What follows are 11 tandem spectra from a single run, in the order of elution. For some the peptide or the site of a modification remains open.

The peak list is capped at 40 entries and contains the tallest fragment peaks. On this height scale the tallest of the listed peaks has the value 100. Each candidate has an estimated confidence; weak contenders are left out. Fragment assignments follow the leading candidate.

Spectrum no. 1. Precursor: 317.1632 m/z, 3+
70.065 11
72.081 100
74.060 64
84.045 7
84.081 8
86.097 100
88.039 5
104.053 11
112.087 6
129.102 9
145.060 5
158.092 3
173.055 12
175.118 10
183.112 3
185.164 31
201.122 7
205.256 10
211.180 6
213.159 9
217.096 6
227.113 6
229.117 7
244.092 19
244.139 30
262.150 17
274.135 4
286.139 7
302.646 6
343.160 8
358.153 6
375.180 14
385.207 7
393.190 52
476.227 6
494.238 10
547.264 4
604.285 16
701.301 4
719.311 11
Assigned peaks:
y1 +R	175.118
y2 +S	262.150
y3 +M	393.190
y4 +T	494.238
b2 +VI	213.159
b4 +DG	385.207
y1-NH3	158.092
y2-H2O	244.139
y3-H2O	375.180
y4-H2O	476.227
y5-H2O	547.264
y5-H2O++	274.135
y6-H2O	604.285
y6-H2O++	302.646
y7-H2O	719.311
a2	185.164
internal DG-CO	145.060
internal DG	173.055
internal ID-CO	201.122
internal ID	229.117
internal DGA	244.092
internal IDG	286.139
Imm-V	72.081
Imm-T	74.060
Imm-L/I	86.097
Imm-D	88.039
Imm-M	104.053
Imm-R-NH3	112.087
Call: VIDGATMSR (confidence 99%)
Modifications: none
Chemical formula: C38H68N12O14S
Precursor mass error: -2.2 ppm
Intensity explained: 87%

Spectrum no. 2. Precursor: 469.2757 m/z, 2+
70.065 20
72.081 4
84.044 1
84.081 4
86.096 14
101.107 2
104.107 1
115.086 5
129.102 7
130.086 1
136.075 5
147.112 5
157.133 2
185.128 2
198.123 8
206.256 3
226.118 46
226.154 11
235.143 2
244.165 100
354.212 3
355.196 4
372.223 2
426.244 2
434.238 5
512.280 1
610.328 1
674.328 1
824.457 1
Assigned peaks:
y1 +K	147.112
y4 +HLD	512.280
y7 +AIQ	824.457
b2 +IA	185.128
y1-H2O	129.102
y1-NH3	130.086
a2	157.133
Imm-Q-NH3	84.044
Imm-K-NH3	84.081
Imm-L/I	86.096
Imm-K	101.107
Call: IAIQHLDK (confidence 90%)
Modifications: none
Chemical formula: C42H72N12O12
Precursor mass error: -2.6 ppm
Intensity explained: 15%

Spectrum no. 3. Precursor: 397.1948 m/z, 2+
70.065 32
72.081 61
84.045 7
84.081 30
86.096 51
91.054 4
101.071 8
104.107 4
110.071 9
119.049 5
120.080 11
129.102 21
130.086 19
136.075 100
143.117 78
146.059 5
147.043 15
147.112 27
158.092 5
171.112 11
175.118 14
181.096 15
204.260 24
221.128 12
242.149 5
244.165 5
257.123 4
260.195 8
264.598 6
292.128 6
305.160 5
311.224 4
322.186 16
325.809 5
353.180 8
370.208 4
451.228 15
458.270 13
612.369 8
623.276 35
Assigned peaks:
y1 +R	175.118
y2 +F	322.186
y3 +E	451.228
y5 +GD	623.276
b2 +AV	171.112
y1-NH3	158.092
y2-NH3	305.160
a2	143.117
Imm-V	72.081
Imm-E-H2O	84.045
Imm-F	120.080
Call: AVGDEFR (confidence 95%)
Modifications: none
Chemical formula: C34H52N10O12
Precursor mass error: -2.0 ppm
Intensity explained: 36%

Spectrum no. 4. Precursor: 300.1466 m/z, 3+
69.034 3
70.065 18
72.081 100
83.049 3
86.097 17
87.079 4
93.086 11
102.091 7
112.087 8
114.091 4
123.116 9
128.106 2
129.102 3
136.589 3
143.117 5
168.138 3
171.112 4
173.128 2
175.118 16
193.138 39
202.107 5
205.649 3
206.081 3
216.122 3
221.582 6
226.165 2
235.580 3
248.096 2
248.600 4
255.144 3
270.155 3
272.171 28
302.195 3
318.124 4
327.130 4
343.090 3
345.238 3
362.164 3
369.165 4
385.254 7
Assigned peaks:
y1 +R	175.118
b2 +LG	171.112
a2	143.117
Imm-V	72.081
Imm-L/I	86.097
Imm-R-NH3	112.087
Call: LGC[Carbamidomethyl]M[Oxidation]FVR (confidence 65%)

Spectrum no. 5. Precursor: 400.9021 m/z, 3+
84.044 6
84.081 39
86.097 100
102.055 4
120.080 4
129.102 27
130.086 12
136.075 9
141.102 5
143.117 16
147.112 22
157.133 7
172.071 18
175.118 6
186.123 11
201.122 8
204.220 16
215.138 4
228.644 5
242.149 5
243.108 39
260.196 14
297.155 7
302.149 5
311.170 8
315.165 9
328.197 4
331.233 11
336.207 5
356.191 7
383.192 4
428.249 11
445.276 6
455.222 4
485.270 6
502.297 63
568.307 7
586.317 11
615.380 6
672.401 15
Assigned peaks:
y1 +K	147.112
y2 +L	260.196
y3 +A	331.233
y4 +N	445.276
y5 +G	502.297
y6 +L	615.380
y7 +G	672.401
b2 +GK	186.123
b3 +E	315.165
b4 +L	428.249
b6 +TG	586.317
y1-H2O	129.102
y1-NH3	130.086
y5-NH3	485.270
b3-H2O	297.155
b6-H2O	568.307
internal GN	172.071
internal LT	215.138
internal GNA	243.108
internal LGNA	356.191
Imm-E-H2O	84.044
Imm-K-NH3	84.081
Imm-L/I	86.097
Imm-E	102.055
Call: GKELTGLGNALK (confidence 99%)
Modifications: none
Chemical formula: C52H93N15O17
Precursor mass error: -2.4 ppm
Intensity explained: 80%

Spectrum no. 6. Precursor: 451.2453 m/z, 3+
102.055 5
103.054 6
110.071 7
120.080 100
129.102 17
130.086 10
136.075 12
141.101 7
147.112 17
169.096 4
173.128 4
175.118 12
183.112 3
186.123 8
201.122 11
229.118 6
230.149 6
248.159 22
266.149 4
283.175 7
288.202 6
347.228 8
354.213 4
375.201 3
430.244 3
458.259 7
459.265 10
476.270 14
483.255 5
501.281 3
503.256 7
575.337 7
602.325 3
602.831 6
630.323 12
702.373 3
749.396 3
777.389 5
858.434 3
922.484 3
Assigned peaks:
y1 +R	175.118
b5	503.256
b6 +V	602.325
b8 +QQ	858.434
y3-H2O	476.270
b2-NH3	183.112
b4-H2O	354.213
Imm-Y	136.075
Call: KAATMVQQRYR (confidence 60%)

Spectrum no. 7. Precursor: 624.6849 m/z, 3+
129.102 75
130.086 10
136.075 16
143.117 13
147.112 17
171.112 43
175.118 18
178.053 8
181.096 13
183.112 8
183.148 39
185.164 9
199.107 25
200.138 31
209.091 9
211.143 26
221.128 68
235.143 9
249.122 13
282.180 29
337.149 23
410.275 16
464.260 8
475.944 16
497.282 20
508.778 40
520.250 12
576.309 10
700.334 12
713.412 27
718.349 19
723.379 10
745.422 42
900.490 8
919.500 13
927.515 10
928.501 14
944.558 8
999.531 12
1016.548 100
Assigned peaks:
y1 +R	175.118
y5	576.309
y6 +F	723.379
y8 +PV	919.500
y9 +P	1016.548
y9++	508.778
y13++	713.412
b2 +TF	249.122
y9-NH3	999.531
a2	221.128
internal PIA	282.180
internal PIAK	410.275
Call: TFPTPIAKPPVFTGKDR (confidence 80%); else DRTFPTPIAKPPVFTGK (confidence 5%)
Another sequence also explains some of the peaks.

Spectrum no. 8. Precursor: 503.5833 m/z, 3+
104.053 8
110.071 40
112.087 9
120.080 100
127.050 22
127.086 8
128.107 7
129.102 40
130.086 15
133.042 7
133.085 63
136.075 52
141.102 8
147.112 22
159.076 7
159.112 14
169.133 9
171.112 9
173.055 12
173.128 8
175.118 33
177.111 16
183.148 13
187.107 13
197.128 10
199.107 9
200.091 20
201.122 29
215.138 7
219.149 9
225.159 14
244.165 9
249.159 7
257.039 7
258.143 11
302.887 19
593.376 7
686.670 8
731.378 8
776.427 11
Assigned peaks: -
Call: unidentified

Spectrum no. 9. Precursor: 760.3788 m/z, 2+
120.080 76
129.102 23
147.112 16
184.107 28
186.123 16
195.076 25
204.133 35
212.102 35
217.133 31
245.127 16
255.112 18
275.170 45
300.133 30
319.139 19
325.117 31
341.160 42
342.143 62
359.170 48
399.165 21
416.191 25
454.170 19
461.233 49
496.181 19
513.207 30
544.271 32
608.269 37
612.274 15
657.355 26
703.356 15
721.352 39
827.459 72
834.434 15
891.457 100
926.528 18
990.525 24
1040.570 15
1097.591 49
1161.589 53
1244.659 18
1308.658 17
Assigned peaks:
y1 +K	147.112
y2 +G	204.133
y3 +A	275.170
y5 +GE	461.233
y6 +M[Oxidation]	608.269
y7 +L	721.352
y8 +L	834.434
y9 +G	891.457
y10 +V	990.525
y12 +GN	1161.589
y13 +F	1308.658
y14++ +P	703.356
b2 +NP	212.102
b3 +F	359.170
b4 +G	416.191
y1-H2O	129.102
y2-H2O	186.123
y7-CH4SO	657.355
y9-CH4SO	827.459
y10-CH4SO	926.528
y11-CH4SO	1040.570
y11-NH3++	544.271
y12-CH4SO	1097.591
y13-CH4SO	1244.659
b2-NH3	195.076
b3-H2O	341.160
b3-NH3	342.143
b4-NH3	399.165
b5-NH3	513.207
b6-NH3	612.274
a2	184.107
internal PF-CO	217.133
internal PF	245.127
internal FGN	319.139
Imm-F	120.080
Call: NPFGNVGLLM[Oxidation]GEAGK (confidence 99%)
Modifications: oxidation on M10
Chemical formula: C66H106N18O21S
Precursor mass error: -4.6 ppm
Intensity explained: 91%

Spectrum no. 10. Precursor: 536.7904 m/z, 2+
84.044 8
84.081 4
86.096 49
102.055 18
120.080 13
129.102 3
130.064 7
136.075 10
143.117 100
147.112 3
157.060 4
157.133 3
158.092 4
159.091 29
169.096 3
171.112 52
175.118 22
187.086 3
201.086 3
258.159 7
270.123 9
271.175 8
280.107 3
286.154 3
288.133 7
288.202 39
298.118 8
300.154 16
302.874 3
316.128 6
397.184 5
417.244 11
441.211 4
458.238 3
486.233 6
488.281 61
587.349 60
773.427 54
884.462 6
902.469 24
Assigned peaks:
y1 +R	175.118
y2 +I	288.202
y3 +E	417.244
y4 +A	488.281
y5 +V	587.349
y6 +W	773.427
y7 +E	902.469
b2 +GL	171.112
b3 +E	300.154
b4 +W	486.233
y1-NH3	158.092
y2-NH3	271.175
y7-H2O	884.462
a2	143.117
a4	458.238
internal AE	201.086
internal WV-CO	258.159
internal WV	286.154
internal EW-CO	288.133
internal EW-H2O	298.118
internal EW	316.128
Imm-E-H2O	84.044
Imm-L/I	86.096
Imm-E	102.055
Imm-W	159.091
Call: GLEWVAEIR (confidence 99%)
Modifications: none
Chemical formula: C49H77N13O14
Precursor mass error: -4.7 ppm
Intensity explained: 89%

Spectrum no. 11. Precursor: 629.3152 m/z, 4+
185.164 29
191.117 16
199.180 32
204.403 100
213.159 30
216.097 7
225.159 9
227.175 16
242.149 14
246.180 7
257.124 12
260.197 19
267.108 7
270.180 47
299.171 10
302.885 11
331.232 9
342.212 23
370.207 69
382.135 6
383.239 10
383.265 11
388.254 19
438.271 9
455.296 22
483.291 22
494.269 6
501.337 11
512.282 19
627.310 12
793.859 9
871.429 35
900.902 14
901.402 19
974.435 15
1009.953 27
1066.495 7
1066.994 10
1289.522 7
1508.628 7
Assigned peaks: -
Call: unidentified

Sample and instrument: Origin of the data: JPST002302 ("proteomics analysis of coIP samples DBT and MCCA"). The sample analysed here came from Mus musculus. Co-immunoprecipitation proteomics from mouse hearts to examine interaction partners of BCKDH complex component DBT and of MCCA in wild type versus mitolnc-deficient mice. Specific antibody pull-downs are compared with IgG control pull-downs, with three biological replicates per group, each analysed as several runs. Recorded for this sample: treatment: anti-DBT antibody pull-down. Proteolytic enzyme: trypsin. Acquisition: HCD on Q Exactive.